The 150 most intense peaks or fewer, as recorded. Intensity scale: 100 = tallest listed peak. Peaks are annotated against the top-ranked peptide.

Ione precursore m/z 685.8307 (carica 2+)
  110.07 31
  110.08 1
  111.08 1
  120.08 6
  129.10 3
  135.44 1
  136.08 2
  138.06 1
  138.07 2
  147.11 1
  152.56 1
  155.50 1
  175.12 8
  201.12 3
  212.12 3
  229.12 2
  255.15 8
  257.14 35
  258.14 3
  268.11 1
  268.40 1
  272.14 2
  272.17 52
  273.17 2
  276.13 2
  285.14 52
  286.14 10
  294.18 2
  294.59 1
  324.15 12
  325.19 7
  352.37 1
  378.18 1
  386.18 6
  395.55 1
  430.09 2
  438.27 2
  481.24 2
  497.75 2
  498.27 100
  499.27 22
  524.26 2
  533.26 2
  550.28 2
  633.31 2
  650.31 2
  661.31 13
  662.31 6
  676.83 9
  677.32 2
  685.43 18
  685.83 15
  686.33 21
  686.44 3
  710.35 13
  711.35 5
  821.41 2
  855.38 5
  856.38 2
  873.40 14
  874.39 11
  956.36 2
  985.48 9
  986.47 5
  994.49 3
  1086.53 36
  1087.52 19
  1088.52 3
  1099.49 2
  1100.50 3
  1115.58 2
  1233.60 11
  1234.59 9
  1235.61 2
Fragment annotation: y1 = 175.12; y2 = 272.17; y4 = 498.27; y6 = 710.35; y8 = 985.48; y9 = 1086.53; y10 = 1233.60; b2 = 285.14; b3 = 386.18; b4 = 533.26; b5 = 661.31; b7 = 873.40; b9 = 1099.49; y2-NH3 = 255.15; y4-NH3 = 481.24; b7-H2O = 855.38; a2 = 257.14; a5 = 633.31; parent-H2O^2 = 676.83; parent-NH3^2 = 677.32; parent^2 = 685.83; internal FQ = 276.13; Imm-H = 110.07; Imm-F = 120.08; Imm-H M+1 = 111.08; a2 M+1 = 258.14; y2 M+1 = 273.17; b2 M+1 = 286.14; y4 M+1 = 499.27; b5 M+1 = 662.31; parent^2 M+1 = 686.33; y6 M+1 = 711.35; b7-H2O M+1 = 856.38; y9 M+1 = 1087.52; y9 M+2 = 1088.52; b9 M+1 = 1100.50; y10 M+1 = 1234.59
Matches:
1) HFTFQPDPEPR [99%]
Modifications: none
Chemical formula: C63H87N17O18
Calculated mass: 1369.6415 Da
Precursor mass error: +3.9 ppm
Backbone bonds with an ion: 8 of 10
Protein match: 2-oxoisovalerate dehydrogenase subunit beta, mitochondrial (BCKDHB, P21953)
Residues: 53-63
Organism: Homo sapiens
Residues the ladder does not order: P6-D7, P8-E9

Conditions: Organism of origin: Homo sapiens. Fragmentation was done with HCD.